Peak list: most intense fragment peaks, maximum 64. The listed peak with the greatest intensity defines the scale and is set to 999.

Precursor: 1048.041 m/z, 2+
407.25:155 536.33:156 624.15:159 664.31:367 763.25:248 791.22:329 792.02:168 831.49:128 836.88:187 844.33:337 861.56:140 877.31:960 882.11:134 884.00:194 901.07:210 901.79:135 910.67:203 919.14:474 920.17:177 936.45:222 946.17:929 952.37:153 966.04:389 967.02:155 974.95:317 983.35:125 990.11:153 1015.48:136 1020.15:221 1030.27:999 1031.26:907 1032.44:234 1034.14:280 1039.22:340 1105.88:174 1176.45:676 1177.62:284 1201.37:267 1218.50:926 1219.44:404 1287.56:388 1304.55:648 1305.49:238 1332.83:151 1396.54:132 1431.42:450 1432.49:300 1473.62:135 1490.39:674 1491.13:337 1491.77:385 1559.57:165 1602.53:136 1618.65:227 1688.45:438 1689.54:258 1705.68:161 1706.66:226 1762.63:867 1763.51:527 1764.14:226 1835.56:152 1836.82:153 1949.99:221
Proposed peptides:
1. GFKGSQWQEGINVQEFIK (confidence 0.99)
Modifications: none
Molecular formula: C96H143N25O28
Matched intensity: 65%
Bonds covered: 14 of 17
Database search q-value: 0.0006
Source protein: Formate acetyltransferase (C8U37_10680, A0A2T5IM95)
Location: 7-24
Organism: Trichococcus patagoniensis
Observed mass: 2094.067 Da
Assigned peaks:
y3: 407.25
y4: 536.33
y5: 664.31
y6: 763.25
y7: 877.31
y10: 1176.45
y11: 1304.55
y12: 1490.39
y13: 1618.65
y14: 1705.68
y15: 1762.63
y15²⁺: 882.11
y16²⁺: 946.17
b7: 791.22
b8: 919.14
b11: 1218.50
b13: 1431.42
b14: 1559.57
b15: 1688.45
b16: 1835.56
b17²⁺: 974.95
y12-NH3: 1473.62
b9-H2O: 1030.27
b11-NH3: 1201.37
p-H2O²⁺: 1039.22
b7+i: 792.02
b8+i: 920.17
y10+i: 1177.62
b11+i: 1219.44
y11+i: 1305.49
b13+i: 1432.49
b15+i: 1689.54
y15+i: 1763.51

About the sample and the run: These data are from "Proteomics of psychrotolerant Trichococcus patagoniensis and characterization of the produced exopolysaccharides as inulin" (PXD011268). Sample species: Trichococcus patagoniensis. Recorded for this sample: strain: DSM 18806T; material: cells; treatment: growth at 30 °C; extract: French press lysate, in-gel tryptic digest; fraction: gel slice a. Digestion was done with trypsin. Setup: LTQ Orbitrap, CID. Fragment masses are of low resolution, good to about 0.5 m/z.